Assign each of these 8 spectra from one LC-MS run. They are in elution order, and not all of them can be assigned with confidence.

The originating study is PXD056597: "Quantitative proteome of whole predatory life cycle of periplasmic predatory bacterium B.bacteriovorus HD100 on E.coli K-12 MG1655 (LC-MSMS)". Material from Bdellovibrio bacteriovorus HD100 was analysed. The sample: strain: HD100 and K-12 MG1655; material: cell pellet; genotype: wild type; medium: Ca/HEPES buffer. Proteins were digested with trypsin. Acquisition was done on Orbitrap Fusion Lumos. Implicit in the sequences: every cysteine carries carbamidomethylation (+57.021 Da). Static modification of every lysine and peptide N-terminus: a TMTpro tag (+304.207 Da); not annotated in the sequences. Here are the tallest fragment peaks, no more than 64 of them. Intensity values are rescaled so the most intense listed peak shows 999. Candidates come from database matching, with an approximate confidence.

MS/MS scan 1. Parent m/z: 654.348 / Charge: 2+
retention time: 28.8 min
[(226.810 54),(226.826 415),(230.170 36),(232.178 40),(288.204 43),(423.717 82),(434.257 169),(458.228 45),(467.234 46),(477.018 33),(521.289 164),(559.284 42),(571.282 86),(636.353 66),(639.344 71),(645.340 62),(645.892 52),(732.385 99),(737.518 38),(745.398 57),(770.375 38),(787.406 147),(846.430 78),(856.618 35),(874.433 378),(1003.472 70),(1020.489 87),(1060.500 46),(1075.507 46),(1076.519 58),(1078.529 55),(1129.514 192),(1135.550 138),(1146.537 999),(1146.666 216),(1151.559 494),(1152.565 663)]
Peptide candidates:
- ESPNNSSIR (0.99)
Fragment matches:
[(226.810 54) ?,(226.826 415) ?,(230.170 36) ?,(232.178 40) ?,(288.204 43) y2,(423.717 82) ?,(434.257 169) b1,(458.228 45) ?,(467.234 46) ?,(477.018 33) ?,(521.289 164) b2,(559.284 42) y5-NH3,(571.282 86) ?,(636.353 66) ?,(639.344 71) ?,(645.340 62) p-H2O(2+),(645.892 52) ?,(732.385 99) b4,(737.518 38) ?,(745.398 57) ?,(770.375 38) y7-NH3,(787.406 147) y7,(846.430 78) b5,(856.618 35) ?,(874.433 378) y8,(1003.472 70) b7-NH3,(1020.489 87) b7,(1060.500 46) ?,(1075.507 46) ?,(1076.519 58) ?,(1078.529 55) ?,(1129.514 192) ?,(1135.550 138) ?,(1146.537 999) ?,(1146.666 216) ?,(1151.559 494) ?,(1152.565 663) ?]

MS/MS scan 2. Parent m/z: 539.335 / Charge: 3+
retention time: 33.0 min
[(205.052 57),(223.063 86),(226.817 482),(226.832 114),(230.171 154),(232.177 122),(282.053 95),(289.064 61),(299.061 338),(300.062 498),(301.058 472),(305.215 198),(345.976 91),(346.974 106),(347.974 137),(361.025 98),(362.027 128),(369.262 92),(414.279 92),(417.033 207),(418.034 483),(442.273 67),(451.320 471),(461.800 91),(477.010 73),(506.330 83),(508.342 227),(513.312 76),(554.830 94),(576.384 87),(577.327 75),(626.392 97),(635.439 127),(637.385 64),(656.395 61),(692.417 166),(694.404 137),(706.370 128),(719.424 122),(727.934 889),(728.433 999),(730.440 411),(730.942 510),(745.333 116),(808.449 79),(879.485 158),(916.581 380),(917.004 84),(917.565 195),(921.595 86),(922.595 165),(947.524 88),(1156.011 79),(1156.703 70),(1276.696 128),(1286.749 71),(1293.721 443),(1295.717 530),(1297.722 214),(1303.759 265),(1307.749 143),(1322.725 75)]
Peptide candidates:
- KANGEGK (0.90)
Fragment matches:
[(205.052 57) ?,(223.063 86) ?,(226.817 482) ?,(226.832 114) ?,(230.171 154) ?,(232.177 122) ?,(282.053 95) ?,(289.064 61) ?,(299.061 338) ?,(300.062 498) ?,(301.058 472) ?,(305.215 198) cleaved tag,(345.976 91) ?,(346.974 106) ?,(347.974 137) ?,(361.025 98) ?,(362.027 128) ?,(369.262 92) b1(2+),(414.279 92) ?,(417.033 207) ?,(418.034 483) ?,(442.273 67) ?,(451.320 471) y1,(461.800 91) b3(2+),(477.010 73) ?,(506.330 83) ?,(508.342 227) y2,(513.312 76) ?,(554.830 94) b5(2+),(576.384 87) ?,(577.327 75) ?,(626.392 97) ?,(635.439 127) ?,(637.385 64) y3,(656.395 61) ?,(692.417 166) ?,(694.404 137) y4,(706.370 128) ?,(719.424 122) ?,(727.934 889) ?,(728.433 999) ?,(730.440 411) ?,(730.942 510) ?,(745.333 116) ?,(808.449 79) y5,(879.485 158) y6,(916.581 380) ?,(917.004 84) ?,(917.565 195) ?,(921.595 86) ?,(922.595 165) b3,(947.524 88) ?,(1156.011 79) ?,(1156.703 70) ?,(1276.696 128) ?,(1286.749 71) ?,(1293.721 443) ?,(1295.717 530) ?,(1297.722 214) ?,(1303.759 265) ?,(1307.749 143) ?,(1322.725 75) ?]

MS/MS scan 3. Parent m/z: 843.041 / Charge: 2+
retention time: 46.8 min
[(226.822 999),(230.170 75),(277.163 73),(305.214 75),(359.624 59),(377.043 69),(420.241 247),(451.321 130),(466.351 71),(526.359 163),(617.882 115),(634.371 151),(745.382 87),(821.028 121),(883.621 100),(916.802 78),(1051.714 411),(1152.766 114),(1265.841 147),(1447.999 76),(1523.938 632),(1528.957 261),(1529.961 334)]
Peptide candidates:
- DITPAKK (0.98)
Fragment matches:
[(226.822 999) ?,(230.170 75) ?,(277.163 73) ?,(305.214 75) cleaved tag,(359.624 59) ?,(377.043 69) ?,(420.241 247) b1,(451.321 130) y1,(466.351 71) ?,(526.359 163) y4(2+),(617.882 115) b6(2+),(634.371 151) b3,(745.382 87) ?,(821.028 121) ?,(883.621 100) y2,(916.802 78) ?,(1051.714 411) y4,(1152.766 114) y5,(1265.841 147) y6,(1447.999 76) ?,(1523.938 632) ?,(1528.957 261) ?,(1529.961 334) ?]

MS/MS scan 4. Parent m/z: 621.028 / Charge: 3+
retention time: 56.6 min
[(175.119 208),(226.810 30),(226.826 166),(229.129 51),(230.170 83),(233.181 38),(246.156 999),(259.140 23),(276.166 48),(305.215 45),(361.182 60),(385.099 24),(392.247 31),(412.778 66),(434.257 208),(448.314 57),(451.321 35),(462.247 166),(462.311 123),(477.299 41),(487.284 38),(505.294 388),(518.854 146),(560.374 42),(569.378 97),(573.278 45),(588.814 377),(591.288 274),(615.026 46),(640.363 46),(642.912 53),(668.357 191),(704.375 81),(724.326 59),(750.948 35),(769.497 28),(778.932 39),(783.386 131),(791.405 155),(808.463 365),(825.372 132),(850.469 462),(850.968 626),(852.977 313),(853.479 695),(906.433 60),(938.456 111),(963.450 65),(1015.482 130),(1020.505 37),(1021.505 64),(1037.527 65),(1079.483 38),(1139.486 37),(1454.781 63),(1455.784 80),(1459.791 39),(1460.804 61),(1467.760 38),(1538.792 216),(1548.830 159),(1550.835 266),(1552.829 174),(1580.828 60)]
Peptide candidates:
- SKVITFSEDAR (0.50)
- SKVLTFSEDAR (0.50)
Leucine and isoleucine cannot be told apart here.
Fragment matches (top candidate):
[(175.119 208) y1,(226.810 30) ?,(226.826 166) ?,(229.129 51) y2-NH3,(230.170 83) ?,(233.181 38) ?,(246.156 999) y2,(259.140 23) ?,(276.166 48) ?,(305.215 45) cleaved tag,(361.182 60) y3,(385.099 24) ?,(392.247 31) b1,(412.778 66) b2(2+),(434.257 208) ?,(448.314 57) ?,(451.321 35) ?,(462.247 166) ?,(462.311 123) b3(2+),(477.299 41) ?,(487.284 38) ?,(505.294 388) ?,(518.854 146) b4(2+),(560.374 42) b5-H2O(2+),(569.378 97) b5(2+),(573.278 45) ?,(588.814 377) ?,(591.288 274) ?,(615.026 46) p-H2O(3+),(640.363 46) ?,(642.912 53) b6(2+),(668.357 191) ?,(704.375 81) ?,(724.326 59) y6,(750.948 35) b8(2+),(769.497 28) ?,(778.932 39) ?,(783.386 131) ?,(791.405 155) ?,(808.463 365) b9(2+),(825.372 132) y7,(850.469 462) ?,(850.968 626) ?,(852.977 313) ?,(853.479 695) ?,(906.433 60) ?,(938.456 111) y8,(963.450 65) ?,(1015.482 130) ?,(1020.505 37) y9-NH3,(1021.505 64) ?,(1037.527 65) y9,(1079.483 38) ?,(1139.486 37) ?,(1454.781 63) ?,(1455.784 80) ?,(1459.791 39) ?,(1460.804 61) ?,(1467.760 38) ?,(1538.792 216) ?,(1548.830 159) ?,(1550.835 266) ?,(1552.829 174) ?,(1580.828 60) ?]
Another precursor seems to contribute: EAYDNGDSIEWTR (3+, m/z 620.63): y2 276.166, y3 462.247, b2 505.294, y4 591.288, b3 668.357, y5 704.375, b4 783.386, y6 791.405, y7 906.433, y8 963.450

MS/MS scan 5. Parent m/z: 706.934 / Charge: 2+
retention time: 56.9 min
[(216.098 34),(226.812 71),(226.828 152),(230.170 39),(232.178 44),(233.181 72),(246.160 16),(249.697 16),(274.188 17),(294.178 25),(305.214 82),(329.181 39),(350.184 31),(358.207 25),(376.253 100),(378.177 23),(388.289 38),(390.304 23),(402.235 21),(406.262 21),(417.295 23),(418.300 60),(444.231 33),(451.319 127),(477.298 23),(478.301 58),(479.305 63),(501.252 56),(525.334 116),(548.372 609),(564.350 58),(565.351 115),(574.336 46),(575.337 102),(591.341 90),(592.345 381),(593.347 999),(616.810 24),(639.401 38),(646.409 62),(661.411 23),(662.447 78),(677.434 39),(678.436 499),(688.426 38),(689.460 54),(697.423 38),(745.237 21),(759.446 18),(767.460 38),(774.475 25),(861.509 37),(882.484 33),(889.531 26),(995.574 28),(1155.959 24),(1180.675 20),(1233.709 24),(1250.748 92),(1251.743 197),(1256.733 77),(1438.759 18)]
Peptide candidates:
- LLDQSTK (0.90)
Fragment matches:
[(216.098 34) ?,(226.812 71) ?,(226.828 152) ?,(230.170 39) ?,(232.178 44) ?,(233.181 72) ?,(246.160 16) ?,(249.697 16) ?,(274.188 17) ?,(294.178 25) ?,(305.214 82) cleaved tag,(329.181 39) ?,(350.184 31) ?,(358.207 25) ?,(376.253 100) ?,(378.177 23) ?,(388.289 38) ?,(390.304 23) a1,(402.235 21) ?,(406.262 21) ?,(417.295 23) ?,(418.300 60) b1,(444.231 33) ?,(451.319 127) y1,(477.298 23) ?,(478.301 58) ?,(479.305 63) ?,(501.252 56) ?,(525.334 116) ?,(548.372 609) ?,(564.350 58) ?,(565.351 115) ?,(574.336 46) ?,(575.337 102) ?,(591.341 90) ?,(592.345 381) ?,(593.347 999) ?,(616.810 24) ?,(639.401 38) y3,(646.409 62) b3,(661.411 23) ?,(662.447 78) ?,(677.434 39) ?,(678.436 499) ?,(688.426 38) ?,(689.460 54) ?,(697.423 38) ?,(745.237 21) ?,(759.446 18) ?,(767.460 38) y4,(774.475 25) b4,(861.509 37) b5,(882.484 33) y5,(889.531 26) ?,(995.574 28) y6,(1155.959 24) ?,(1180.675 20) ?,(1233.709 24) ?,(1250.748 92) ?,(1251.743 197) ?,(1256.733 77) ?,(1438.759 18) ?]

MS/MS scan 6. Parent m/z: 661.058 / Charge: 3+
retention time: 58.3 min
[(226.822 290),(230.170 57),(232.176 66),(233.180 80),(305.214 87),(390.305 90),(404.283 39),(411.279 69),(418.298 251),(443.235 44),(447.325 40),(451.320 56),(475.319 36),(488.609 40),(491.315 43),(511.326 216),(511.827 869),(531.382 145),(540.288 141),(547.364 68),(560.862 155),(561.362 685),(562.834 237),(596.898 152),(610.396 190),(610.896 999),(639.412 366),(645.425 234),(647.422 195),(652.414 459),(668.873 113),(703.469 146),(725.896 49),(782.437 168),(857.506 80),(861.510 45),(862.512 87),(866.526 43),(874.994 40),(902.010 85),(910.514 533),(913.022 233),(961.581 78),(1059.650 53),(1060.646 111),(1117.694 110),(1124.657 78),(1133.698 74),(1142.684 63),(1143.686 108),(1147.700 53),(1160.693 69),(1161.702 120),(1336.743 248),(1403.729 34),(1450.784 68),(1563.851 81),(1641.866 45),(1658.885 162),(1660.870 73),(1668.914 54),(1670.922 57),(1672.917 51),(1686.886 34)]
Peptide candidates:
- ILNPDSSETLKR (0.90)
Fragment matches:
[(226.822 290) ?,(230.170 57) ?,(232.176 66) ?,(233.180 80) ?,(305.214 87) cleaved tag,(390.305 90) a1,(404.283 39) ?,(411.279 69) y4(2+),(418.298 251) b1,(443.235 44) ?,(447.325 40) ?,(451.320 56) ?,(475.319 36) ?,(488.609 40) ?,(491.315 43) ?,(511.326 216) ?,(511.827 869) ?,(531.382 145) b2,(540.288 141) ?,(547.364 68) ?,(560.862 155) ?,(561.362 685) ?,(562.834 237) y7(2+),(596.898 152) ?,(610.396 190) ?,(610.896 999) ?,(639.412 366) ?,(645.425 234) b3,(647.422 195) ?,(652.414 459) ?,(668.873 113) y9(2+),(703.469 146) ?,(725.896 49) y10(2+),(782.437 168) y11(2+),(857.506 80) b5,(861.510 45) ?,(862.512 87) ?,(866.526 43) ?,(874.994 40) ?,(902.010 85) ?,(910.514 533) ?,(913.022 233) ?,(961.581 78) ?,(1059.650 53) ?,(1060.646 111) ?,(1117.694 110) ?,(1124.657 78) y7,(1133.698 74) ?,(1142.684 63) ?,(1143.686 108) ?,(1147.700 53) ?,(1160.693 69) ?,(1161.702 120) ?,(1336.743 248) y9,(1403.729 34) ?,(1450.784 68) y10,(1563.851 81) ?,(1641.866 45) ?,(1658.885 162) ?,(1660.870 73) ?,(1668.914 54) ?,(1670.922 57) ?,(1672.917 51) ?,(1686.886 34) ?]

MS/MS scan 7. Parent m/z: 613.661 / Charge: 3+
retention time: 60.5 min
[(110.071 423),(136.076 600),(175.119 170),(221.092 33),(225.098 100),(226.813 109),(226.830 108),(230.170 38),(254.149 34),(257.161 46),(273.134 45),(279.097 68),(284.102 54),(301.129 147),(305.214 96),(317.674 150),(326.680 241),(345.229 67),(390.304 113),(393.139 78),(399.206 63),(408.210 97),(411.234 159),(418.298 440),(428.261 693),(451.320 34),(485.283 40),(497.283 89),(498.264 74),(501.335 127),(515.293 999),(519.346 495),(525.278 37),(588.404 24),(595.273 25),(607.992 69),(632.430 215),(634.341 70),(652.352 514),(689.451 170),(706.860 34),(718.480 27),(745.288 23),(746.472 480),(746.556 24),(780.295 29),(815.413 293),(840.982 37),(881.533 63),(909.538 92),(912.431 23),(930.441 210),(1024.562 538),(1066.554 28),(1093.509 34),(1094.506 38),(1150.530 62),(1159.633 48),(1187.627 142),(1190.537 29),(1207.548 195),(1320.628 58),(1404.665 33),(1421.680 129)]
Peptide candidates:
- ITLGGYDYHSPGVR (0.99)
Fragment matches:
[(110.071 423) imm H,(136.076 600) imm Y,(175.119 170) y1,(221.092 33) internal GY,(225.098 100) internal HS,(226.813 109) ?,(226.830 108) ?,(230.170 38) ?,(254.149 34) internal PGV,(257.161 46) y2-NH3,(273.134 45) internal YH-CO,(279.097 68) internal YD,(284.102 54) ?,(301.129 147) internal YH,(305.214 96) cleaved tag,(317.674 150) y6-H2O(2+),(326.680 241) y6(2+),(345.229 67) ?,(390.304 113) a1,(393.139 78) internal GGYD,(399.206 63) y7-H2O(2+),(408.210 97) y7(2+),(411.234 159) y4-NH3,(418.298 440) b1,(428.261 693) y4,(451.320 34) ?,(485.283 40) ?,(497.283 89) y5-H2O,(498.264 74) y5-NH3,(501.335 127) b2-H2O,(515.293 999) y5,(519.346 495) b2,(525.278 37) ?,(588.404 24) ?,(595.273 25) y11-H2O(2+),(607.992 69) p-NH3(3+),(632.430 215) b3,(634.341 70) y6-H2O,(652.352 514) y6,(689.451 170) b4,(706.860 34) ?,(718.480 27) a5,(745.288 23) ?,(746.472 480) b5,(746.556 24) ?,(780.295 29) ?,(815.413 293) y7,(840.982 37) ?,(881.533 63) ?,(909.538 92) b6,(912.431 23) y8-H2O,(930.441 210) y8,(1024.562 538) b7,(1066.554 28) ?,(1093.509 34) y9,(1094.506 38) y9 iso1,(1150.530 62) y10,(1159.633 48) a8,(1187.627 142) b8,(1190.537 29) ?,(1207.548 195) y11,(1320.628 58) y12,(1404.665 33) y13-NH3,(1421.680 129) y13]

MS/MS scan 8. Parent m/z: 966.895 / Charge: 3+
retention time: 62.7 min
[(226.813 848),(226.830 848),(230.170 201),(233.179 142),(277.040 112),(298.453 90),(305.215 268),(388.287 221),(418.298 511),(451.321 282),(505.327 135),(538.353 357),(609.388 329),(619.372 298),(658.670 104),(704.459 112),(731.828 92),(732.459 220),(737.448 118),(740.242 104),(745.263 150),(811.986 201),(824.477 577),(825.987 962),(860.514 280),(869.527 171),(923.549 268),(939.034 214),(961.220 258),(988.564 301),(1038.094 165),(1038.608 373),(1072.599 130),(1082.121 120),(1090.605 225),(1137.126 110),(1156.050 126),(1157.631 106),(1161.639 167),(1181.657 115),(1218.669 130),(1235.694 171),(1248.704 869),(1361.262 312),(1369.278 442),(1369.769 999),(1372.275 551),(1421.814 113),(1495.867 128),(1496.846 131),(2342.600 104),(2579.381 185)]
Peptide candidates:
- LSNLQTEAGKPEVVSQASK (0.99)
Fragment matches:
[(226.813 848) ?,(226.830 848) ?,(230.170 201) ?,(233.179 142) ?,(277.040 112) ?,(298.453 90) ?,(305.215 268) cleaved tag,(388.287 221) ?,(418.298 511) b1,(451.321 282) y1,(505.327 135) b2,(538.353 357) y2,(609.388 329) y3,(619.372 298) b3,(658.670 104) ?,(704.459 112) a4,(731.828 92) ?,(732.459 220) b4,(737.448 118) y4,(740.242 104) ?,(745.263 150) ?,(811.986 201) ?,(824.477 577) y5,(825.987 962) b10(2+),(860.514 280) b5,(869.527 171) y11(2+),(923.549 268) y6,(939.034 214) b12(2+),(961.220 258) p-NH3(3+),(988.564 301) b13(2+),(1038.094 165) b14(2+),(1038.608 373) ?,(1072.599 130) b7-H2O,(1082.121 120) ?,(1090.605 225) b7,(1137.126 110) b16-NH3(2+),(1156.050 126) ?,(1157.631 106) ?,(1161.639 167) b8,(1181.657 115) ?,(1218.669 130) b9,(1235.694 171) ?,(1248.704 869) y9,(1361.262 312) ?,(1369.278 442) ?,(1369.769 999) ?,(1372.275 551) ?,(1421.814 113) ?,(1495.867 128) ?,(1496.846 131) ?,(2342.600 104) ?,(2579.381 185) ?]